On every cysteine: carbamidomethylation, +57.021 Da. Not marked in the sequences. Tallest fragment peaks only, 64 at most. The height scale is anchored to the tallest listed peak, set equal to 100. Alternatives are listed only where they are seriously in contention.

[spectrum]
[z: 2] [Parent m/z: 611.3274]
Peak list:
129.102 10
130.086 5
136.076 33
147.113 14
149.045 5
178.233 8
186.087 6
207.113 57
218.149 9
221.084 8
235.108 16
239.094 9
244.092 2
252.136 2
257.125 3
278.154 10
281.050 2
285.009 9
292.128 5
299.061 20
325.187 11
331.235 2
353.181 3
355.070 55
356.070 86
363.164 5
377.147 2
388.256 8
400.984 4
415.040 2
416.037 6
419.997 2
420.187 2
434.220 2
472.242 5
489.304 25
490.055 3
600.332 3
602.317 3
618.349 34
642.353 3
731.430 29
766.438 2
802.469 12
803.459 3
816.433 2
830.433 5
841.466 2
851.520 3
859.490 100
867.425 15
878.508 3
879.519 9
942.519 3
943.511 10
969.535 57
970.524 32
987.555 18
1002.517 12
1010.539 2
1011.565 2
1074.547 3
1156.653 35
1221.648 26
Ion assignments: y1 = 147.113, y2 = 218.149, y3 = 331.235, y4 = 388.256, y5 = 489.304, y6 = 618.349, y7 = 731.430, y8 = 802.469, y9 = 859.490, y10 = 987.555, b2 = 235.108, b3 = 363.164, b4 = 420.187, y1-H2O = 129.102, y1-NH3 = 130.086, y6-H2O = 600.332, y10-H2O = 969.535, y10-NH3 = 970.524, a2 = 207.113, parent-H2O²⁺ = 602.317, parent = 1221.648, int. QG = 186.087, int. QGA = 257.125, int. YQ = 292.128, immonium Y = 136.076
Putative peptide: AYQGAIETGLAK [confident]
Chemical formula: C54H88N14O18 | Calculated monoisotopic mass: 1220.6401 Da | Precursor error: +0.1 ppm | Cleavages seen: 10 of 11 | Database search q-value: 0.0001

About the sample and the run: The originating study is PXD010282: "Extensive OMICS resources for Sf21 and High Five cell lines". Species in the dataset: Spodoptera frugiperda and Trichoplusia ni. Sample conditions: strain: High Five; material: cells; extract: tryptic peptides, high pH reversed-phase prefractionated; method: MaxQuant Andromeda peak list, HCD FTMS. enzyme=trypsin. The software merged each recognised isotope cluster into one peak at charge 1.